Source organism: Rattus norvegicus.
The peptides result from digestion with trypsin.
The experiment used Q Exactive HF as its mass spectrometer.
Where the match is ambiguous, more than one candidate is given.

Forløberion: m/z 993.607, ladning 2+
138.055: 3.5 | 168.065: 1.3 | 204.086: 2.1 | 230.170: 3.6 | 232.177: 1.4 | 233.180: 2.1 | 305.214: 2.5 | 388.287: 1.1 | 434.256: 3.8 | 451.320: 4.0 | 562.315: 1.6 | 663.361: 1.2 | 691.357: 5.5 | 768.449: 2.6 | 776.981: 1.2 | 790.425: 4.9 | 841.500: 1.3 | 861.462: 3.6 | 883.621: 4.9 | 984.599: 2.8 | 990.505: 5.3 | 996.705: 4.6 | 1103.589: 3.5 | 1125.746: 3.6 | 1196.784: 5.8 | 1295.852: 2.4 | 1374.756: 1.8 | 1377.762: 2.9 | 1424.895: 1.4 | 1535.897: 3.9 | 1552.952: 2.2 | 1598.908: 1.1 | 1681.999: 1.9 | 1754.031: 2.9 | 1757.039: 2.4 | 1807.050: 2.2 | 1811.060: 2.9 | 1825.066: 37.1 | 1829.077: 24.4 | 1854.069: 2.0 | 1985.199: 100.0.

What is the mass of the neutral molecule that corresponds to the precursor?
1985.199 Da. Working: subtract the proton mass 1.00728 from the m/z, then multiply by 2.

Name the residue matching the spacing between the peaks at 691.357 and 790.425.
The observed gap, 99.068, agrees with the residue mass of valine (V), 99.068.

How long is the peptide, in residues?
9 amino acid residues.

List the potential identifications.
[+304.2071]-EQEVAELK[+304.2071]K[+304.2071]
Estimated confidence: 0.99

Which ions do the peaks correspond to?
1196.78 = y5 | 691.36 = b3 | 990.51 = b6 | 790.43 = b4 | 883.62 = y2 | 996.71 = y3 | 451.32 = y1 | 1535.90 = b8 | 434.26 = b1 | 861.46 = b5 | 1125.75 = y4 | 1103.59 = b7 | 984.60 = precursor-18^2 | 768.45 = b8^2 | 305.21 = cleaved tag | 1295.85 = y6 | 1552.95 = y8 | 562.32 = b2 | 1424.90 = y7 | 776.98 = y8^2 | 663.36 = a3

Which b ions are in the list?
b1, b2, b3, b4, b5, b6, b7 and b8.

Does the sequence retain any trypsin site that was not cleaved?
1 (after K8).

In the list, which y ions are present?
y1, y2, y3, y4, y5, y6, y7 and y8.